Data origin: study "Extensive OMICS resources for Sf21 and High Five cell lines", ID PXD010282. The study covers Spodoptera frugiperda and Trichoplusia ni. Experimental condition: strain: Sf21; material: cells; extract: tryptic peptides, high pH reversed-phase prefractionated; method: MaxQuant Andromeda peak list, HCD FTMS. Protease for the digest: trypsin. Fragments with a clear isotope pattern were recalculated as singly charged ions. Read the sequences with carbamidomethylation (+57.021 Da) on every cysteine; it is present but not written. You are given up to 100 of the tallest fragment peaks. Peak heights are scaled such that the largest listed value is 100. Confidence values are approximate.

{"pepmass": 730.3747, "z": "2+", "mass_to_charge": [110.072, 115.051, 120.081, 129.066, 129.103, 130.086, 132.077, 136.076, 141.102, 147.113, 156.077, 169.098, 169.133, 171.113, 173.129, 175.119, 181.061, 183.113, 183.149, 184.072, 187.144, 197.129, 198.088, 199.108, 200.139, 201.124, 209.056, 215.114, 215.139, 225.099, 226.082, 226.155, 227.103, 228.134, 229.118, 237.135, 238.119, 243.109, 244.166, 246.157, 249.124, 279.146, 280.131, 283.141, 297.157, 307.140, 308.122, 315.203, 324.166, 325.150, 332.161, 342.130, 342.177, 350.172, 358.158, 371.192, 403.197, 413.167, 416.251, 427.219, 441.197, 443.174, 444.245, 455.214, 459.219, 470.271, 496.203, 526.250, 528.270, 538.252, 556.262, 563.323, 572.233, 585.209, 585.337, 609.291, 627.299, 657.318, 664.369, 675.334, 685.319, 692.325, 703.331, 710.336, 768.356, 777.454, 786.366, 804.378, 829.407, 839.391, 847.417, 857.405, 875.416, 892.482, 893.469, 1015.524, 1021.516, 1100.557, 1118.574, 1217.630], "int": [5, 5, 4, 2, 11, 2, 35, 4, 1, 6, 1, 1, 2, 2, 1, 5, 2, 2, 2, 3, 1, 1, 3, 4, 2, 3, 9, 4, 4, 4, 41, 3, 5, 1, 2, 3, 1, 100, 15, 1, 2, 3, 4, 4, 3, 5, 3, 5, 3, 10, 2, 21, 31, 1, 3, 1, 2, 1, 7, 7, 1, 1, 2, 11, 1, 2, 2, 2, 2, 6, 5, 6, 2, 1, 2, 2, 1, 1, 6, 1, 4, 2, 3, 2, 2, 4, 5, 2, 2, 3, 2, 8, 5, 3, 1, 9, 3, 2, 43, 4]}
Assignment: NQVPEDITFTAPK
Match probability: 0.99
Mods: none | Bonds covered: 11 of 12 | Residues the ladder does not order: N1-Q2
Assignments:
147.11: y1
244.17: y2
315.20: y3
416.25: y4
563.32: y5
664.37: y6
777.45: y7
892.48: y8
1021.52: y9
1118.57: y10
243.11: b2
342.18: b3
129.10: y1-H2O
130.09: y1-NH3
226.16: y2-H2O
1100.56: y10-H2O
225.10: b2-H2O
226.08: b2-NH3
324.17: b3-H2O
325.15: b3-NH3
215.11: a2
141.10: internal AP-CO
169.10: internal AP
169.13: internal VP-CO
187.14: internal IT-CO
197.13: internal VP
199.11: internal PE-CO
200.14: internal QV-CO
201.12: internal DI-CO
215.14: internal IT
227.10: internal PE
228.13: internal QV
229.12: internal DI
249.12: internal TF
332.16: internal TFT-H2O
342.13: internal PED
350.17: internal TFT
358.16: internal EDI
441.20: internal VPED
455.21: internal PEDI
556.26: internal PEDIT
703.33: internal PEDITF
120.08: immonium F